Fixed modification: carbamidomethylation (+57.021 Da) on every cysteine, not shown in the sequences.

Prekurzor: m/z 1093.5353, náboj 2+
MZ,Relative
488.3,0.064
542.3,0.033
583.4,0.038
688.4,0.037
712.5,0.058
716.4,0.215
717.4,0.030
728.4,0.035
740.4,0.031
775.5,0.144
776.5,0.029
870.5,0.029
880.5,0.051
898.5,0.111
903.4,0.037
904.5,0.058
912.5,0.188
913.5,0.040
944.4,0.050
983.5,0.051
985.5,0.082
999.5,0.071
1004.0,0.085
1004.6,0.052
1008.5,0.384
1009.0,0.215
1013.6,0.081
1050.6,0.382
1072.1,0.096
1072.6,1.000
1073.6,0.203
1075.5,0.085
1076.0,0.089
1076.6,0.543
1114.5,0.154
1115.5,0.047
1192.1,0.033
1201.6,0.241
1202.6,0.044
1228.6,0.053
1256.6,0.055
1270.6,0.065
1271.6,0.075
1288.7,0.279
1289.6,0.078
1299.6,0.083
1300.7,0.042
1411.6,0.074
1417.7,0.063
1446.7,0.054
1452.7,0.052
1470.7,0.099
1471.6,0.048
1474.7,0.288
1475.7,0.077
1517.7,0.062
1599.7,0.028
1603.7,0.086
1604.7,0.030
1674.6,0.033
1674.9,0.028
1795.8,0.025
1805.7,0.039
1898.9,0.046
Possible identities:
  GLPIMAEGESEPAESTVAELR [very high, 99%]
Matched intensity: 60%
Bond coverage: 15 of 20
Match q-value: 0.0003
Source protein: DNA-directed RNA polymerase subunit beta' (rpoC, A0A1E7YXM4)
Position in protein: 1362-1382
Measured neutral mass: 2185.056 Da
What each peak is: 1072.6 y10+, 1008.5 y19++, 1474.7 y14+, 1288.7 y12+, 1201.6 y11+, 1073.6 y10+ M+1, 1114.5 b11+, 775.5 y7+, 898.5 b9+, 1470.7 a15+, 1603.7 y15+, 985.5 b10+, 1289.6 y12+ M+1, 1475.7 y14+ M+1, 1271.6 y12-NH3+, 1411.6 b14+, 999.5 y19-H2O++, 1270.6 y12-H2O+, 488.3 y4+, 1417.7 y13+, 712.5 b7+, 904.5 y8+, 880.5 b9-H2O+, 1115.5 b11+ M+1, 1898.9 b19+, 1202.6 y11+ M+1, 1805.7 y17+, 583.4 b6+, 903.4 y17++, 688.4 y6+, 1604.7 y15+ M+1, 870.5 a9+, 776.5 y7+ M+1, 1674.9 y16+, 1599.7 b16+

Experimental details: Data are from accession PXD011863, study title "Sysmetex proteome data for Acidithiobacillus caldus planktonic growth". The sample material stems from Acidithiobacillus caldus. Recorded for this sample: material: planktonic cells. The protein sample was treated with trypsin for digestion. The mass spectrometer used for acquisition was LTQ Orbitrap Elite. Fragment tolerance: 0.5 m/z.